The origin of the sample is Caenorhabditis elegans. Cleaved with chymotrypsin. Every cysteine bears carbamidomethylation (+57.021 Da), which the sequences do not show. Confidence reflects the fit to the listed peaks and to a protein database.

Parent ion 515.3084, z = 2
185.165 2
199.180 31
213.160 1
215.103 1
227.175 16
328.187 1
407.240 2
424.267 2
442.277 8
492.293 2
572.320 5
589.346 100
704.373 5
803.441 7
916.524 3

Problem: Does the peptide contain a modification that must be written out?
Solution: No, none.

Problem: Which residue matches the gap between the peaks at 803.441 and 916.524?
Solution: It works out to 113.083, which fits leucine or isoleucine (L/I) (residue mass 113.084).

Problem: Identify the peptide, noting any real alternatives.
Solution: LLVDPGLRF - near certain, 99%

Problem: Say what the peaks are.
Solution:
185.17,LV-CO internal
199.18,a2
213.16,LV internal
215.10,VD internal
227.18,b2
328.19,LVD internal
424.27,PGLR internal
492.29,y4
572.32,y5-NH3
589.35,y5
704.37,y6
803.44,y7
916.52,y8

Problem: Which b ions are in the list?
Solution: b2.

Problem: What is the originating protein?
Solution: Uncharacterized protein Y92H12BR.3 (Y92H12BR.3, Q9BPN8), residues 368 to 376.

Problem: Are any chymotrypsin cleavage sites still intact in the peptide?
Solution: 3 found, after L1, L2 and L7.